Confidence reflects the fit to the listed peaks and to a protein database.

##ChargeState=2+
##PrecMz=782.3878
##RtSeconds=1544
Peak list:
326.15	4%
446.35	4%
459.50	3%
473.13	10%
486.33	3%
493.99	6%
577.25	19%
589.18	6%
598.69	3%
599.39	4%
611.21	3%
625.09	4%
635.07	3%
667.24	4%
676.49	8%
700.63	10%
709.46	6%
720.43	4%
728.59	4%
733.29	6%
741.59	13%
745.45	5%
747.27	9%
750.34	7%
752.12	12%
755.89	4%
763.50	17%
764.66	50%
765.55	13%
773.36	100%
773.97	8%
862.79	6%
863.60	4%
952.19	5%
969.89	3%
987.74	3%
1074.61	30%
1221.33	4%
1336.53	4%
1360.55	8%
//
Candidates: {"QVDM[+15.9949]PSITVGSQTGK": 0.90}
Elemental formula: C64H110N18O25S; Precursor mass error: +0.0 ppm; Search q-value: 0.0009; Taxon: Verticillium longisporum; Precursor neutral mass: 1562.761 Da; Order not shown by the fragments: Q1-V2, P5-T8, G10-T13, G14-K15
Fragment assignments: 326.15 -> b3-NH3, 473.13 -> b4-NH3, 577.25 -> y6, 611.21 -> y12 2+, 676.49 -> y7, 773.36 -> precursor-H2O 2+, 1074.61 -> y11, 1336.53 -> y13, 1360.55 -> b13

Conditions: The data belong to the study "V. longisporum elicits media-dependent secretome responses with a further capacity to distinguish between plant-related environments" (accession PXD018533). Species: Verticillium longisporum. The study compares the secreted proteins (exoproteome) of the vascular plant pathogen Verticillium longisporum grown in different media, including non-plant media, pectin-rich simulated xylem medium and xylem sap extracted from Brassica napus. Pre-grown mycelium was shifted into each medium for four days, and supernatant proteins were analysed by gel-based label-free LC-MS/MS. Conditions of this sample: strain: Vl43; material: culture supernatant (exoproteome); medium: simulated xylem medium; time: 4 days in test medium after 4 days pre-culture. The sample was digested using trypsin. Setup: LTQ Orbitrap Velos, CID. Expect fragment mass errors of up to 0.5 m/z.